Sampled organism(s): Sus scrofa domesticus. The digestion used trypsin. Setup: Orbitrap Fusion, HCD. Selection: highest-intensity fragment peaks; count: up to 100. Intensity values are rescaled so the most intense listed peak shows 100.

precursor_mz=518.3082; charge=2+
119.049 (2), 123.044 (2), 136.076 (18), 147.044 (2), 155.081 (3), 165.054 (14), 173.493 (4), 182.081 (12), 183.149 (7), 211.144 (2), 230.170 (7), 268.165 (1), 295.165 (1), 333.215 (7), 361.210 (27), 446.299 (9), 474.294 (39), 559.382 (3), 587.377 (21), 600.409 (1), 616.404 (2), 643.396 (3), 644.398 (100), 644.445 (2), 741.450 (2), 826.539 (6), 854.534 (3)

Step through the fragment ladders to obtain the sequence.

The precursor appears at m/z 518.3082 with charge 2+; its neutral mass is 1034.602 Da.

Series: b; read from: N-terminus; start: a proton (1.007):
b1 361.210: +360.203 = M with the terminal +229.16
b2 474.294: +113.084 = L/I
b3 587.377: +113.083 = L/I
b4 644.398: +57.021 = G
b5 741.450: +97.052 = P
b6 854.534: +113.084 = L/I
Last b ion to whole peptide (MH+, less water): 163.06 = Y

The sequence assigned to this spectrum is (+229.16)-MILGPLY, and its computed mass is 1034.604 Da. Note that the steps do not separate L from I.

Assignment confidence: high
Peak annotations:
  182.08 y1+
  295.17 y2+
  361.21 b1+
  474.29 b2+
  587.38 b3+
  644.40 b4+
  741.45 b5+
  854.53 b6+
  333.22 a1+
  446.30 a2+
  559.38 a3+
  616.40 a4+
  826.54 a6+
  155.08 int(GP)
  183.15 int(PL-CO)
  211.14 int(PL)
  268.17 int(LGP)
  136.08 Imm-Y
  230.17 cleaved tag